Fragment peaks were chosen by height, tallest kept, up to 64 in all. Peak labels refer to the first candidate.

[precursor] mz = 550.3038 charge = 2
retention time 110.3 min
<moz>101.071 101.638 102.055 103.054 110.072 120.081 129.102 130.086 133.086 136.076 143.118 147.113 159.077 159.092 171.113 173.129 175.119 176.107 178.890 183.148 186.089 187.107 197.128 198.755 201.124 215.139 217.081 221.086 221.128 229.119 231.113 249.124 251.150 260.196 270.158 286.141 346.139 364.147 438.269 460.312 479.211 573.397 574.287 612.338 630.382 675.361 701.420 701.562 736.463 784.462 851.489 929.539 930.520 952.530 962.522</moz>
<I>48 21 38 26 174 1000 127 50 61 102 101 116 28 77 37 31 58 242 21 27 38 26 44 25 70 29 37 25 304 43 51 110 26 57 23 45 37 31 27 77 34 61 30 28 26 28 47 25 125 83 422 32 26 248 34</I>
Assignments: 147.113 -> y1 +K, 260.196 -> y2 +L, 460.312 -> y4 +SL, 573.397 -> y5 +L, 736.463 -> y6 +Y, 851.489 -> y7 +D, 952.530 -> y8 +T, 249.124 -> b2 +FT, 364.147 -> b3 +D, 129.102 -> y1-H2O, 130.086 -> y1-NH3, 231.113 -> b2-H2O, 346.139 -> b3-H2O, 221.128 -> a2, 173.129 -> int. LS-CO, 201.124 -> int. LS, 217.081 -> int. TD, 479.211 -> int. DYLS, 120.081 -> F immonium, 136.076 -> Y immonium
Proposed sequence: FTDYLSLLK
Confidence: 99%
Calculated monoisotopic mass: 1098.5961 Da
Intensity explained: 65%
Bond coverage: 7 of 8
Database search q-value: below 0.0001
Stretches of unproven order: S6-L7

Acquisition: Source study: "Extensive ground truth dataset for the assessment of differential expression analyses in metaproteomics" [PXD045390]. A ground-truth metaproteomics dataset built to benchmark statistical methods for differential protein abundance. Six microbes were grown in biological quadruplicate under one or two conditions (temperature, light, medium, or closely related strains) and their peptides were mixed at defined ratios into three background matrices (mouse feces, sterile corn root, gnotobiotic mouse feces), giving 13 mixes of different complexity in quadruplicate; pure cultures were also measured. Digestion protease: trypsin. Fragmentation was carried out by HCD, with Orbitrap Exploris 480 as the instrument.